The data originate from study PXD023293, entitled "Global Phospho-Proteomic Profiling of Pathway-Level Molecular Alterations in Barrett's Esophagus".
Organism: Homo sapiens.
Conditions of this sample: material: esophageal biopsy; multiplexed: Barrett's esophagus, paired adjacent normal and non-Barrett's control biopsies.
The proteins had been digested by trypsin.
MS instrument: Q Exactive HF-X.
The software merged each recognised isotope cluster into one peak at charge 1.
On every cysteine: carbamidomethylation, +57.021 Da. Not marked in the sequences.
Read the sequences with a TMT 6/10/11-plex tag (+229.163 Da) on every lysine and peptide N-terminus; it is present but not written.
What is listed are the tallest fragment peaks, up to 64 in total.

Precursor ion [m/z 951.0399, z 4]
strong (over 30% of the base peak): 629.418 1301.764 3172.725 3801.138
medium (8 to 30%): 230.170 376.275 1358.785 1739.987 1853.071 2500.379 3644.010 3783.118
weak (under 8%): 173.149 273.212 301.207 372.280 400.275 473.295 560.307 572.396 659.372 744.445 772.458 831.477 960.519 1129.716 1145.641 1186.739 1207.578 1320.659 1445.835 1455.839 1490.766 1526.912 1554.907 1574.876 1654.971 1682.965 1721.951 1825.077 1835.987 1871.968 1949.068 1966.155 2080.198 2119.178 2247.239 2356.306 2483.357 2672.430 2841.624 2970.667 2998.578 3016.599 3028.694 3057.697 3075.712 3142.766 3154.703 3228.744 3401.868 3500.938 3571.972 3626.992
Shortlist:
  AVCVLKGDGPVQGIINFEQKESN[Deamidated]GPVK - 0.99
Mods: deamidation on N23; Formula: C158[13C]16H286N38[15N]4O49S; Calculated monoisotopic mass: 3800.1318 Da; Explained intensity: 84%; Backbone bonds with an ion: 24 of 26; Protein match: Superoxide dismutase [Cu-Zn] (SOD1, P00441); Neutral mass: 3800.130 Da; Order taken from the database: Q19-K20, P25-V26
Fragment ions:
376.275: y1
572.396: y3
629.418: y4
744.445: y5
831.477: y6
960.519: y7
1445.835: y9
1574.876: y10
1721.951: y11
1835.987: y12
1949.068: y13
2119.178: y15
2247.239: y16
2500.379: y19
2672.430: y21
3142.766: y23
3401.868: y25
3500.938: y26
301.207: b1
400.275: b2
560.307: b3
659.372: b4
772.458: b5
1129.716: b6
1186.739: b7
1301.764: b8
1358.785: b9
1455.839: b10
1554.907: b11
1682.965: b12
1739.987: b13
1853.071: b14
1966.155: b15
2080.198: b16
2356.306: b18
2841.624: b20
2970.667: b21
3057.697: b22
3172.725: b23
2483.357: y19-NH3
3154.703: b23-H2O
273.212: a1
372.280: a2
1526.912: a11
1654.971: a12
1825.077: a14
3801.138: parent
230.170: whole tag